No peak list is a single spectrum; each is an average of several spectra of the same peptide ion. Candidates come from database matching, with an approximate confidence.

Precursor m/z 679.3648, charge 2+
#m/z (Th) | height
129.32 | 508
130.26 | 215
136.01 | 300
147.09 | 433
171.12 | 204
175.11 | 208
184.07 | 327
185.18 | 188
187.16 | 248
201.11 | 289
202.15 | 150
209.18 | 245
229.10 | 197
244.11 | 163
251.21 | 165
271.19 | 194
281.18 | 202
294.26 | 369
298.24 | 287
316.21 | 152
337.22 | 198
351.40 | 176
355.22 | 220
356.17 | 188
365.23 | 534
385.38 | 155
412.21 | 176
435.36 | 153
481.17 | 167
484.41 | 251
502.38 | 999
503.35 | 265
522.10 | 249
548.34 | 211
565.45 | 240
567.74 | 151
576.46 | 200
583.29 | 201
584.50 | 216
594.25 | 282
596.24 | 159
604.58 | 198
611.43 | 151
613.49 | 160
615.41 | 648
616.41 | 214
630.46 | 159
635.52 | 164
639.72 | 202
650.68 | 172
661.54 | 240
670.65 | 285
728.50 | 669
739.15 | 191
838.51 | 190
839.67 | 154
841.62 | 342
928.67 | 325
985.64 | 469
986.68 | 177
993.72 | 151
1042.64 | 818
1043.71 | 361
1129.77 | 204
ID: GGGGSGGSIIIHAFK
Posterior probability: 99%
Alternatives: none
Modifications: none | Chemical formula: C60H96N18O18 | Theoretical neutral mass: 1356.7150 Da | Backbone bonds with an ion: 11 of 14 | Order not shown by the fragments: none
Marked peaks: 502.38: y4, 1042.64: y10, 728.50: y6, 615.41: y5, 365.23: y3, 985.64: y9, 147.09: y1, 294.26: y2, 1043.71: y10 isotope, 841.62: y7, 928.67: y8, 201.11: a4, 298.24: b5-H2O, 670.65: prec-H2O 2+, 503.35: y4 isotope, 484.41: y4-H2O or y9-H2O 2+, 522.10: y10 2+, 565.45: y11 2+, 355.22: b6-H2O, 616.41: y5 isotope, 1129.77: y11, 229.10: b4, 838.51: b11-H2O, 986.68: y9 isotope, 412.21: b7-H2O, 630.46: b9, 316.21: b5

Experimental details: Taxon: Zea mays. For these spectra the fragmentation method was HCD. Fragments were measured at unit resolution, so match them within 0.5 m/z.